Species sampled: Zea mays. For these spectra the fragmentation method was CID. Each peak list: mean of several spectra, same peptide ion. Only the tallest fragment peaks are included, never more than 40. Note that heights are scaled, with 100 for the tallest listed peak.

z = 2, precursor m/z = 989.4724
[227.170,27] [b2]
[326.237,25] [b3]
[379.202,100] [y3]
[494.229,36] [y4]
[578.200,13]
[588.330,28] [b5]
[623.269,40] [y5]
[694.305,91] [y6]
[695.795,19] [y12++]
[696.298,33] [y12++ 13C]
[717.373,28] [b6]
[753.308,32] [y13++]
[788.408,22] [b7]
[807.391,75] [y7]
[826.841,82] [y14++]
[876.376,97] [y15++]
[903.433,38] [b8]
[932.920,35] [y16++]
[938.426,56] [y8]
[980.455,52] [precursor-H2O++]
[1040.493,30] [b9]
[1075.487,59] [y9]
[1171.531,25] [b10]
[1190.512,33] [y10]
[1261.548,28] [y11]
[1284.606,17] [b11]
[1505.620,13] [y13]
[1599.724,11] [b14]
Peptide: ILVFDEADHMLAEDGFR
Est. probability: 0.99
Runners-up: none found
PTMs: none
Calculated monoisotopic mass: 1976.9302 Da
Backbone bonds with an ion: 14 of 16